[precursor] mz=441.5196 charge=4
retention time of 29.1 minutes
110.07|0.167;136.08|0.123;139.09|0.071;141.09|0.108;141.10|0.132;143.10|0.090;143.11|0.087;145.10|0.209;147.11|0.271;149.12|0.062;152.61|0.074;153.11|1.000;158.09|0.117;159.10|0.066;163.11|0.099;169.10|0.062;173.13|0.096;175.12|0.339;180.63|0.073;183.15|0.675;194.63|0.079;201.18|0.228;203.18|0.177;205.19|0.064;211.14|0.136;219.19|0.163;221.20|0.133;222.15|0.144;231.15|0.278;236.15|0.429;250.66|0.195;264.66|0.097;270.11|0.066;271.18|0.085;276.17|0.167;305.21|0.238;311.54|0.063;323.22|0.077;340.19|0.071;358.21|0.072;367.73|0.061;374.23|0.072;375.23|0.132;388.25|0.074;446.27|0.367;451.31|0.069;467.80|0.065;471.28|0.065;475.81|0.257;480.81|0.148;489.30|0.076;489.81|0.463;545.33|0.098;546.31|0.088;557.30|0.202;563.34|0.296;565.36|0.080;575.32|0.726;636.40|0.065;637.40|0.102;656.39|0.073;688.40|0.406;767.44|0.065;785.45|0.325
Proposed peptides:
1) [iTRAQ8plex]-T[Dehydrated]TGK[iTRAQ8plex]PIEASIR (80%)
2) [iTRAQ8plex]-TT[Dehydrated]GK[iTRAQ8plex]PIEASIR (10%)
Positional isomers that this scan does not fully resolve.
Neutral mass: 1762.049 Da
Matched peaks (top candidate): {"175.12": "y1 +R", "375.23": "y3 +SI", "446.27": "y4 +A", "575.32": "y5 +E", "688.40": "y6 +I", "785.45": "y7 +P", "388.25": "b1 +[iTRAQ8plex]-T[Dehydrated]", "489.30": "b2 +T", "489.81": "b4^2 +GK[iTRAQ8plex]", "158.09": "y1-17", "271.18": "y2-17", "358.21": "y3-17", "557.30": "y5-18", "767.44": "y7-18", "471.28": "b2-18", "480.81": "b4-18^2"}

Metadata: Origin (species): Capra hircus. Proteins were digested with trypsin. Acquisition instrument: Q Exactive HF.